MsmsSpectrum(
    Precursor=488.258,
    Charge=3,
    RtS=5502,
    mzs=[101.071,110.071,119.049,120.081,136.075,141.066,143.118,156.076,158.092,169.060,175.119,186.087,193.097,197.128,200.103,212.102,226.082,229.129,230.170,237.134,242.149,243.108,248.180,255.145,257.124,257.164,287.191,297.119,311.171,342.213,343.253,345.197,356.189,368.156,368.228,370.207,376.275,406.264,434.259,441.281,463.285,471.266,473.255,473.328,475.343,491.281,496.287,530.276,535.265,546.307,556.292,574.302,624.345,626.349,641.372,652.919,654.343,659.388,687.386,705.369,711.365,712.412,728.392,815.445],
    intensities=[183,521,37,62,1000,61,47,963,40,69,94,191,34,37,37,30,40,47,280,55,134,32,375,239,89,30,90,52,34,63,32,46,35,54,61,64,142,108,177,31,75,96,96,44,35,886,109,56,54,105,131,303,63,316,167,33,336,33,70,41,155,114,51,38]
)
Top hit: (tmt)-GFGYGQGAGALVH (99%)
Modified residues: a TMT 6/10/11-plex tag on the N-terminus; Elemental formula: C64[13C]4H100N17[15N]O18; Cleavages seen: 10 of 12; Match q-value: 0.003; Residues whose order the peaks leave open: G7-A8, G9-A10
Fragment annotation: imm Q (101.071), imm H (110.071), imm F (120.081), imm Y (136.075), y1 (156.076), GQ-CO internal (158.092), GQ internal (186.087), AGA internal (200.103), cleaved tag (230.170), y2-H2O (237.134), GAL internal (242.149), GQG internal (243.108), y2 (255.145), QGA internal (257.124), b1 (287.191), y3 (368.228), a2 (406.264), b2 (434.259), a3 (463.285), b3 (491.281), y5 (496.287), y7 (624.345), a4 (626.349), b4 (654.343), b5 (711.365)

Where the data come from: The sample under study is from Mus musculus. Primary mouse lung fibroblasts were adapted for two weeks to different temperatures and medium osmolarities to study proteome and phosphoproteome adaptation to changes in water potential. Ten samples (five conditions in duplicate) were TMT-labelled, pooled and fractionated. Experimental condition: material: primary lung fibroblasts; tmt channels: control, hypoosmotic, hyperosmotic, low temperature, high temperature (duplicates) mixed in one run. Protease for the digest: trypsin. Fragmentation: HCD; instrument: Q Exactive.